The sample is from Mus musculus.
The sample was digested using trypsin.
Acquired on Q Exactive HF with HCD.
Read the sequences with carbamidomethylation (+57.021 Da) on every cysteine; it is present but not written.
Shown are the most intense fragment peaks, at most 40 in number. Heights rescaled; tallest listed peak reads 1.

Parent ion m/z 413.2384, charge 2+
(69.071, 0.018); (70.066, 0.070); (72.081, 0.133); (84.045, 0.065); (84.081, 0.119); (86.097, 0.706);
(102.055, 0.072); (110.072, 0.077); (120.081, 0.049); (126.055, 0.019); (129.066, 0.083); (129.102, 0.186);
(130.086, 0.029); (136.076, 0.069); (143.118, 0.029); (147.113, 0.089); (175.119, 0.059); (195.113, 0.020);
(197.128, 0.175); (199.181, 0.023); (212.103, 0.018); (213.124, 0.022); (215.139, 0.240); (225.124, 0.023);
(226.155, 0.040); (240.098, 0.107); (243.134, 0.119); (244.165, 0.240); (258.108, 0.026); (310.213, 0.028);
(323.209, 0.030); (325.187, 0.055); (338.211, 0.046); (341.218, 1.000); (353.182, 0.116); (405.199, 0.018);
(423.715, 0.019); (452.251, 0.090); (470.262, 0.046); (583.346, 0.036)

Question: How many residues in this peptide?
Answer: Residues: 7.

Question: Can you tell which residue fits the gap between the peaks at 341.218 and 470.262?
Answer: A gap of 129.044 fits glutamate (E), residue mass 129.043.

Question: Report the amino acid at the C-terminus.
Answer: Lysine (K)

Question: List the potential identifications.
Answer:
1) EIIEPPK (confidence 99%)

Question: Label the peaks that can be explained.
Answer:
147.11 → y1
244.17 → y2
341.22 → y3
470.26 → y4
583.35 → y5
243.13 → b2
129.10 → y1-H2O
130.09 → y1-NH3
226.16 → y2-H2O
323.21 → y3-H2O
452.25 → y4-H2O
225.12 → b2-H2O
338.21 → b3-H2O
102.06 → a1
215.14 → a2
195.11 → internal PP
70.07 → Imm-P
84.05 → Imm-E-H2O
84.08 → Imm-K-NH3
86.10 → Imm-L/I

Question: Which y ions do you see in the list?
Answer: y1, y2, y3, y4 and y5.

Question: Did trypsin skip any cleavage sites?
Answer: There are none.

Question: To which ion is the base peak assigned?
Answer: m/z 341.218: y3, the last 3 residues (PPK), charge 1+.

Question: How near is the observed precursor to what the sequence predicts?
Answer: Referenced to the computed m/z of 413.2395, the error is -2.6 ppm.